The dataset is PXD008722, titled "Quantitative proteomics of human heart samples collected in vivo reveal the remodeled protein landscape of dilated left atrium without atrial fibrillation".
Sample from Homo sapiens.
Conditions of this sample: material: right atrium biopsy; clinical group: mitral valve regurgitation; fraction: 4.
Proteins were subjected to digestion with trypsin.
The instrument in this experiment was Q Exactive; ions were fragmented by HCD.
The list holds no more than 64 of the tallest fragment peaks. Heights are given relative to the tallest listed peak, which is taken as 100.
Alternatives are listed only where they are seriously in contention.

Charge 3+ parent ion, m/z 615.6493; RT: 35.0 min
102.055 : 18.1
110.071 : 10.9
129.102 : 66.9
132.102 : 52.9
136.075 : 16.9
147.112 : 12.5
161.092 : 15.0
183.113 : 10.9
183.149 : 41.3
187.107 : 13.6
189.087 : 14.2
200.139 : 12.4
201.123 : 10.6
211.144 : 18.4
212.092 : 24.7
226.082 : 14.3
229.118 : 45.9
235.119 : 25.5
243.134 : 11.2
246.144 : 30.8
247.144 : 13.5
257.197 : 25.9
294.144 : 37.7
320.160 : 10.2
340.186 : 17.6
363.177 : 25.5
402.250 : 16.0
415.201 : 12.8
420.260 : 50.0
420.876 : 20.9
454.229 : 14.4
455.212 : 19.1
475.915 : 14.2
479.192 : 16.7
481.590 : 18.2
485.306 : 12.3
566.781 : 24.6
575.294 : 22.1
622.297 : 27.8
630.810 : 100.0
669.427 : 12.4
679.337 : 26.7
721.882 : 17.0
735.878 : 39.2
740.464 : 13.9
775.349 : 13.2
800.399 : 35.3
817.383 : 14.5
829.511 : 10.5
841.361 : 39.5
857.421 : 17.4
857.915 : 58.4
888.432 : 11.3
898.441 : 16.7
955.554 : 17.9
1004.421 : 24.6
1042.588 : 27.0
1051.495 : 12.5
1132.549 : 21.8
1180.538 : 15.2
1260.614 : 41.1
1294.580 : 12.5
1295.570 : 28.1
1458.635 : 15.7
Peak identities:
b9++	630.81
b2++	129.10
y1	132.10
b3	420.26
y2-NH3	229.12
internal PI-CO	183.15
b9	1260.61
internal PYW(+31.99)PHQ	841.36
b11++	735.88
b12++	800.40
y2	246.14
b9-NH3++	622.30
b10++	679.34
b2	257.20
internal PH	235.12
internal PHQ	363.18
b8++	566.78
b8	1132.55
internal PI	211.14
immonium E	102.06
internal PIE	340.19
b13++	857.42
immonium Y	136.08
b6	898.44
internal PYW(+31.99)	479.19
b3-H2O	402.25
internal PIEN	454.23
internal IE	243.13
immonium H	110.07
Candidate: KKYPYW(+31.99)PHQPIENL
How sure: fairly high
Mods: dioxidation on W6 | Molecular formula: C88H125N21O23 | Precursor error: +0.2 ppm | Explained intensity: 59% | Bonds covered: 9 of 13 | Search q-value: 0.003 | Measured neutral mass: 1843.926 Da | Order not shown by the fragments: P4-W6, P7-H8